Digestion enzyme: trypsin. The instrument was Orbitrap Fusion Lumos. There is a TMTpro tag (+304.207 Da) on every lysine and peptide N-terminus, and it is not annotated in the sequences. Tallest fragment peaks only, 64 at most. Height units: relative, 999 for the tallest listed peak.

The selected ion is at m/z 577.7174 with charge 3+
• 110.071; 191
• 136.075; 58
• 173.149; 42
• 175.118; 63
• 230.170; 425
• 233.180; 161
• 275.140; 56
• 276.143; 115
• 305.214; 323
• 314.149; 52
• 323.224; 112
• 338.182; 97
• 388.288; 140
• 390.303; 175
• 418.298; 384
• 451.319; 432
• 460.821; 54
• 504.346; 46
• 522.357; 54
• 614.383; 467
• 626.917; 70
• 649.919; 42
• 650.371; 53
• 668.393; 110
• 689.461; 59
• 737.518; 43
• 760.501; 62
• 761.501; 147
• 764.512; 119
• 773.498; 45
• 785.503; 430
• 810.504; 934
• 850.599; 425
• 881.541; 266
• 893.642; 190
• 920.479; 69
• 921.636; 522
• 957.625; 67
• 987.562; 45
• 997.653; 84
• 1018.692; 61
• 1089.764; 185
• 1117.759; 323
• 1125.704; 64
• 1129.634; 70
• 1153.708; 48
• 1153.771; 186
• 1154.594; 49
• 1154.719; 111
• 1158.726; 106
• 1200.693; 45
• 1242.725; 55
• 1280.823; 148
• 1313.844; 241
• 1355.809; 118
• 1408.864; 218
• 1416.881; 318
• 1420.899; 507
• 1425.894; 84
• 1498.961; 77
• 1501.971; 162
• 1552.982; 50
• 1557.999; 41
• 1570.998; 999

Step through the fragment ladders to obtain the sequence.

Given a precursor m/z of 577.7174 and a charge of 3+, the neutral mass equals 1730.130 Da.

Take water plus a proton (19.018) as the start and read the y series from the C-terminus:
y1 451.319: +432.301 = K(+304.21)
y2 614.383: +163.064 = Y
y4 810.504: +196.121 = a mass that would fit P + V
y5 881.541: +71.037 = A
y6 1313.844: +432.303 = K(+304.21)
Gap from the last y ion to MH+: 417.29 = L/I with the terminal +304.21

b series, reading in from the N-terminus, initial value a proton (1.007):
b1 418.298: +417.291 = L/I with the terminal +304.21
b2 850.599: +432.301 = K(+304.21)
b3 921.636: +71.037 = A
b4 1018.692: +97.056 = P
b5 1117.759: +99.067 = V
b6 1280.823: +163.064 = Y
The whole peptide (MH+ - H2O) lies 432.30 above the last b ion, matching K(+304.21)

The matching peptide is IKAPVYK; 1730.128 Da is its calculated mass. The steps do not tell L from I, so the letters chosen there are not shown by the ladders.

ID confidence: firm, 99%
Identified fragments:
136.075: Imm-Y
305.214: whole tag
390.303: a1
418.298: b1
451.319: y1
504.346: internal-KA
614.383: y2
810.504: y4
850.599: b2
881.541: y5
893.642: a3
921.636: b3
1018.692: b4
1089.764: a5
1117.759: b5
1280.823: b6
1313.844: y6